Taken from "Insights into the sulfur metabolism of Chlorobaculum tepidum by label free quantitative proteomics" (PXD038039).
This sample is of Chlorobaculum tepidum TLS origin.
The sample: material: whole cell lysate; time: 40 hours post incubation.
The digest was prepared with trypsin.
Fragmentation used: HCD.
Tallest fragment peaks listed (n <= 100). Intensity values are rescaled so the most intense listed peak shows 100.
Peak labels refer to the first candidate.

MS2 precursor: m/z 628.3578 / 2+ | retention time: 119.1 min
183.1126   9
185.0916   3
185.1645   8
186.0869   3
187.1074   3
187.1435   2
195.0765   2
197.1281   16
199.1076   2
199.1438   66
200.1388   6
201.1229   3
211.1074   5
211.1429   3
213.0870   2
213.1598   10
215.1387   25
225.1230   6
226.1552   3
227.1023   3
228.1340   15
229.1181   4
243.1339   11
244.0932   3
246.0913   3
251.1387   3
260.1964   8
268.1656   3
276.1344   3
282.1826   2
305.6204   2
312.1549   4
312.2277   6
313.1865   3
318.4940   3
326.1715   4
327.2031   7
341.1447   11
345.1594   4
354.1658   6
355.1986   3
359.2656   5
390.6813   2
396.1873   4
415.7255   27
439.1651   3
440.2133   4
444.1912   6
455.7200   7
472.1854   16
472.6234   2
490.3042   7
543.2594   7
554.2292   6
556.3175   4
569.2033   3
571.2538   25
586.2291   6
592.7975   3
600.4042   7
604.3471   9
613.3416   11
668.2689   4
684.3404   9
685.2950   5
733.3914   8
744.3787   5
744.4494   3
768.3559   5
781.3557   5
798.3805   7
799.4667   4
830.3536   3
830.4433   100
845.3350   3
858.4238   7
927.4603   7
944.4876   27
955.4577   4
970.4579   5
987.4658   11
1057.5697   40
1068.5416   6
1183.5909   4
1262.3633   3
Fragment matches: y2 260.1964, y3 359.2656, y4 490.3042, y5 604.3471, y6 733.3914, y7 830.4433, y7^2 415.7255, y8 944.4876, y9 1057.5697, b2 199.1438, b3 312.2277, y8-NH3 927.4603, int(VL-CO) 185.1645, int(PE-CO) 199.1076, int(LN-CO) 200.1388, int(VL) 213.1598, int(PE) 227.1023, int(LN) 228.1340, int(EN) 244.0932, int(NM) 246.0913, int(VLN) 327.2031, int(NPE) 341.1447, int(NMV) 345.1594, int(PENM) 472.1854, int(PENMV) 571.2538, int(PENMVI) 684.3404
Candidate: VVLNPENMVIK [99%]
Chemical formula: C56H98N14O16S
Precursor error: +0.4 ppm
Bonds covered: 8 of 10
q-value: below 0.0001
From protein: arsenite-transporting ATPase (CT1939, Q8KB52)
Residues: 207-217
Order not shown by the fragments: I10-K11